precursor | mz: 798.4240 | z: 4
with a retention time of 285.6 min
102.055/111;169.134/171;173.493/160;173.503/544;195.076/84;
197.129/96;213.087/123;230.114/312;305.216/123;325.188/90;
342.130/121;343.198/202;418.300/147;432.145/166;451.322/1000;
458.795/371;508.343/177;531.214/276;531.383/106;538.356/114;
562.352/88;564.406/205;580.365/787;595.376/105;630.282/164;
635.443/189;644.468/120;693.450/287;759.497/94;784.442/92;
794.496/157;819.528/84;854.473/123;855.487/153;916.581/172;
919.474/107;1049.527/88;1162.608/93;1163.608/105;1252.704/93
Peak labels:
- immonium E, 102.06
- whole tag, 305.22
- int(PED), 342.13
- y1, 451.32
- y6^2, 458.80
- y2, 538.36
- y5, 819.53
- y6, 916.58
- b6, 919.47
Ranked matches: {"(+304.21)-ELGEGEETELASPEDLLSAPPALSK(+304.21)": "uncertain"}
Precursor neutral mass: 3189.667 Da

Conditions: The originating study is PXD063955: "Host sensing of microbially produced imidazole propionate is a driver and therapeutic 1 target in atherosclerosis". Sampled organism(s): Mus musculus. For digestion, trypsin was used. Acquisition: HCD on Orbitrap Fusion.